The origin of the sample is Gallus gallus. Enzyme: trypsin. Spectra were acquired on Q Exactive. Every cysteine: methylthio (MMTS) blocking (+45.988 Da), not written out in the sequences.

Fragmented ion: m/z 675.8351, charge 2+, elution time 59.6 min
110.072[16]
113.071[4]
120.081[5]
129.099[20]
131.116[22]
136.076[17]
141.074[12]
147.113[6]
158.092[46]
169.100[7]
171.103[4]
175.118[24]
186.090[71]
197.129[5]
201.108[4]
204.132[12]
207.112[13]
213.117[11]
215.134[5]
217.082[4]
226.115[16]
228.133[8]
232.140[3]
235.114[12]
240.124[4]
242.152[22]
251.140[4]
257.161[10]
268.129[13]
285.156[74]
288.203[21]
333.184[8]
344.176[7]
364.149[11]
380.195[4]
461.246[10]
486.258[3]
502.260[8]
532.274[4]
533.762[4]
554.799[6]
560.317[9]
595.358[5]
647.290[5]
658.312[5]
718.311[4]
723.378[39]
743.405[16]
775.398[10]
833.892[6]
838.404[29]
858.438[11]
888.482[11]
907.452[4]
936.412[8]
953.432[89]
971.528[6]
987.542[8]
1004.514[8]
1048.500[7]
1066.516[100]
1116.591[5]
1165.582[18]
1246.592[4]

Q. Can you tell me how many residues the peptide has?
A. Residue count: 12.

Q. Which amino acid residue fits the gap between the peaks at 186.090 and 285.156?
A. The gap is 99.066, which matches valine (V), residue mass 99.068.

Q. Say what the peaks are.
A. 175.12 (y1) | 232.14 (y2) | 333.18 (y3) | 461.25 (y4) | 560.32 (y5) | 723.38 (y6) | 838.40 (y7) | 953.43 (y8) | 1066.52 (y9) | 533.76 (y9++) | 1165.58 (y10) | 186.09 (b2) | 285.16 (b3) | 936.41 (y8-NH3) | 1048.50 (y9-H2O) | 268.13 (b3-NH3) | 158.09 (a2) | 257.16 (a3) | 228.13 (internal-VQ) | 136.08 (immonium Y)

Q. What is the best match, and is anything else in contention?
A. NAVLN[Deamidated]DYVQTGR
Confidence in the match: 0.99

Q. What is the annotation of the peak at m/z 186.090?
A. m/z 186.090 is identified as b2, representing the first 2 residues (NA), charge 1+.

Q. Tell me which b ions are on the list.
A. b2 and b3.

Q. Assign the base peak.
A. At m/z 1066.516: y9, corresponding to the last 9 residues (LNDYVQTGR), charge 1+.

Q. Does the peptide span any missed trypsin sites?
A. No site was missed.